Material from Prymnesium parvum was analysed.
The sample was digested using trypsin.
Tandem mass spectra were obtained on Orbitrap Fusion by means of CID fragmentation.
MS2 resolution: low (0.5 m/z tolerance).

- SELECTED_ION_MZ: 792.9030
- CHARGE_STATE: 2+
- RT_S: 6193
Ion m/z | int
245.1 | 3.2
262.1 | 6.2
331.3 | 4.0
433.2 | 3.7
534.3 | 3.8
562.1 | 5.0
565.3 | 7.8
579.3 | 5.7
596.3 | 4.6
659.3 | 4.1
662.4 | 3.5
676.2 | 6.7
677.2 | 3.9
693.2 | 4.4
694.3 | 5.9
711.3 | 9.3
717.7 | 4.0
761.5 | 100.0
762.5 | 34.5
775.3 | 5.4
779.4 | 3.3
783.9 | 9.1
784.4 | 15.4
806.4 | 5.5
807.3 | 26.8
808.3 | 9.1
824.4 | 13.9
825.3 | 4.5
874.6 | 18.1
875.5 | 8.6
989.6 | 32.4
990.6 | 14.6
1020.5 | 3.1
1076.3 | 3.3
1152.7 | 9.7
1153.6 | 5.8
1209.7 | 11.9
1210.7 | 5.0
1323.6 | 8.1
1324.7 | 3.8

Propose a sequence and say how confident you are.
  FNNGYDIPVSFLAK | 99%

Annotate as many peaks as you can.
[(331.3, "y3 +LAK"), (565.3, "y5 +SF"), (761.5, "y7 +PV"), (874.6, "y8 +I"), (989.6, "y9 +D"), (1152.7, "y10 +Y"), (1209.7, "y11 +G"), (1323.6, "y12 +N"), (662.4, "y12^2+"), (262.1, "b2 +FN"), (433.2, "b4 +NG"), (596.3, "b5 +Y"), (711.3, "b6 +D"), (824.4, "b7 +I"), (1020.5, "b9 +PV"), (245.1, "b2-NH3"), (579.3, "b5-NH3"), (693.2, "b6-H2O"), (694.3, "b6-NH3"), (806.4, "b7-H2O"), (807.3, "b7-NH3"), (783.9, "precursor-H2O^2+"), (762.5, "y7 isotope"), (808.3, "b7-NH3 isotope"), (825.3, "b7 isotope"), (875.5, "y8 isotope"), (990.6, "y9 isotope"), (1153.6, "y10 isotope"), (1210.7, "y11 isotope"), (1324.7, "y12 isotope")]

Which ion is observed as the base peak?
The peak at m/z 761.5 belongs to y7, i.e. the last 7 residues (PVSFLAK), charge 1+.

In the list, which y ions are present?
y3, y5, y7, y8, y9, y10, y11 and y12.